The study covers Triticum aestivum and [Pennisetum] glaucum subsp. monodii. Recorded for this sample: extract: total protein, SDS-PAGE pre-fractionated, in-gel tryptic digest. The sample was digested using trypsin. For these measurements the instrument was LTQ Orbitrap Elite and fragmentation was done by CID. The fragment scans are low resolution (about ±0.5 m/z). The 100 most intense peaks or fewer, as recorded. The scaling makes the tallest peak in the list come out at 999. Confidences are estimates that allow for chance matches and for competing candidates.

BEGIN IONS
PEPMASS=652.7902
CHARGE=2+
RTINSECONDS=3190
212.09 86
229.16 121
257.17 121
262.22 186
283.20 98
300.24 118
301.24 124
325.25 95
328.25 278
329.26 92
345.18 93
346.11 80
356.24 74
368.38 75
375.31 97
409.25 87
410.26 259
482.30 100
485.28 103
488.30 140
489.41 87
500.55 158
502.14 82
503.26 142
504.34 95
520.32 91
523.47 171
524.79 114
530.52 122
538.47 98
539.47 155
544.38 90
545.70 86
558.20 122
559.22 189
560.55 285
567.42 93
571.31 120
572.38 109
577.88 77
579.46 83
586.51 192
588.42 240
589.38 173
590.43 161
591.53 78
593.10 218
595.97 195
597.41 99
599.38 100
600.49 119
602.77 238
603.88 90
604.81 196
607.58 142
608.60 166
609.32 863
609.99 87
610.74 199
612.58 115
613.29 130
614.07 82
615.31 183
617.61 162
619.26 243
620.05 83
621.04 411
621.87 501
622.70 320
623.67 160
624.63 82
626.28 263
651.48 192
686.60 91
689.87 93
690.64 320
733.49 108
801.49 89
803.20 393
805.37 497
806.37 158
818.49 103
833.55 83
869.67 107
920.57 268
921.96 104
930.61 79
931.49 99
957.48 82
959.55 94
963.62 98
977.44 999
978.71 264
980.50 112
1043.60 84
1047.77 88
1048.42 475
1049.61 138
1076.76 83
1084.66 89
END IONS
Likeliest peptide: GGAAAGDDADELSR [0.99]
Modified residues: none
Formula: C50H81N17O24
Explained intensity: 27%
Precursor neutral mass: 1303.566 Da
Order taken from the database: G1-A4, D10-E11, S13-R14
What each peak is: 977.44: y9; 805.37: y7; 1048.42: y10; 690.64: y6; 328.25: b5; 920.57: y8; 619.26: y5; 262.22: y2; 615.31: b8; 806.37: y7 isotope; 1049.61: y10 isotope; 229.16: a4; 257.17: b4; 300.24: a5; 482.30: b7-18; 375.31: y3; 1043.60: b12; 930.61: b11